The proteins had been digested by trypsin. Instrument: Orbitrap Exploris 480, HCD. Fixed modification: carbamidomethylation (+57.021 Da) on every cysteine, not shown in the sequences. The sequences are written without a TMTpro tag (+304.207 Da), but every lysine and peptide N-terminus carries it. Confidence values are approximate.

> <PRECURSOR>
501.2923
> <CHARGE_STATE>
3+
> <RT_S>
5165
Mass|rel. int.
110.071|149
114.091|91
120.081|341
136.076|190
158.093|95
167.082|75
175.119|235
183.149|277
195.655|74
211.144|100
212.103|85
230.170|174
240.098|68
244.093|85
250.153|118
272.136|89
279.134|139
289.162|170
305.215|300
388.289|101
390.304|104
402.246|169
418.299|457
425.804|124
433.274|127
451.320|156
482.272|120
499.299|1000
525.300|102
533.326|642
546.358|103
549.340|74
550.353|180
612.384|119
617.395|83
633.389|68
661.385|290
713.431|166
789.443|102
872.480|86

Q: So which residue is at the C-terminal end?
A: That is arginine (R).

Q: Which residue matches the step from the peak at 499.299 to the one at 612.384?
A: Gap of 113.085 observed, consistent with residue mass 113.084 for leucine or isoleucine (L/I).

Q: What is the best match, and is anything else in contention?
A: LDQQTLPLGGR (99%)

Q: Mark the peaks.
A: y1 at 175.119 | y3 at 289.162 | y4 at 402.246 | y5 at 499.299 | y5^2+ at 250.153 | y6 at 612.384 | y7 at 713.431 | b1 at 418.299 | b2 at 533.326 | b3 at 661.385 | b4 at 789.443 | y1-NH3 at 158.093 | y3-NH3 at 272.136 | y5-NH3 at 482.272 | b5-H2O at 872.480 | a1 at 390.304 | a3 at 633.389 | internal LP-CO at 183.149 | internal LP at 211.144 | internal DQ at 244.093 | whole tag at 305.215

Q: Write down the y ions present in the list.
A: y1, y3, y4, y5, y6 and y7.

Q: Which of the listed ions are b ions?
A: b1, b2, b3 and b4.

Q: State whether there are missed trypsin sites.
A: It has none.

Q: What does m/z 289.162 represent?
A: The ion at m/z 289.162 is y3, corresponding to the last 3 residues (GGR), charge 1+.